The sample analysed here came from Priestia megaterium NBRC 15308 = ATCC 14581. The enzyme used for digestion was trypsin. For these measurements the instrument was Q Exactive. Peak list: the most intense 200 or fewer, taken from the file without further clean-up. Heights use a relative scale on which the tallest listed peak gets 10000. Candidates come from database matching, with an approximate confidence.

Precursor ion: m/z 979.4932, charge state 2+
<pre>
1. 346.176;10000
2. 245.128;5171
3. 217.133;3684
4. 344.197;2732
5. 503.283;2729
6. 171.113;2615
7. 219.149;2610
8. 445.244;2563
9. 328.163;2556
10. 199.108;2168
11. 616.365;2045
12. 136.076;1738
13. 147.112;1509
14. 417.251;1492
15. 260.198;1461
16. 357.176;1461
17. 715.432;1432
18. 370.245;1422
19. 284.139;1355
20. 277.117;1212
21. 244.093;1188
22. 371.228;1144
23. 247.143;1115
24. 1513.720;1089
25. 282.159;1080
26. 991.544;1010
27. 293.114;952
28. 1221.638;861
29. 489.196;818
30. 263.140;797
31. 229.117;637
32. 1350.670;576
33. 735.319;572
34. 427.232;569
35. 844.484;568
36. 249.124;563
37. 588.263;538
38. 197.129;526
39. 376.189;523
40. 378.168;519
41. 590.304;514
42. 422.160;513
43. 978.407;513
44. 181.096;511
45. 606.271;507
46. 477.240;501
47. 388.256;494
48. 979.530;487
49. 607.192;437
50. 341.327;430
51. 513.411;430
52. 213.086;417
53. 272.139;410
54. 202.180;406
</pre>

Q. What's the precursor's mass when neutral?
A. 1956.972 Da, i.e. (m/z − 1.00728) × 2.

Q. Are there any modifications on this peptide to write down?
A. No, none.

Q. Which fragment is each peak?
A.
- Imm-Y, 136.08
- y(1), 147.11
- a(2), 171.11
- b(2)-18, 181.10
- b(2), 199.11
- internal-PF-28, 217.13
- internal-FV-28, 219.15
- internal-EV, 229.12
- internal-DQ, 244.09
- internal-PF, 245.13
- internal-FV, 247.14
- internal-TF, 249.12
- y(2), 260.20
- internal-VY, 263.14
- internal-FE, 277.12
- internal-YE, 293.11
- b(3)-18, 328.16
- internal-PFV, 344.20
- b(3), 346.18
- internal-LDQ, 357.18
- y(3)-18, 370.25
- y(3)-17, 371.23
- internal-FEV, 376.19
- internal-ETF, 378.17
- y(3), 388.26
- a(4), 417.25
- b(4)-18, 427.23
- b(4), 445.24
- y(4), 503.28
- b(5)-18, 590.30
- y(5), 616.37
- y(6), 715.43
- y(7), 844.48
- y(8), 991.54
- y(10), 1221.64
- y(11), 1350.67
- y(12), 1513.72

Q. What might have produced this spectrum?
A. TPFVYEETFEVLDQLK (99%)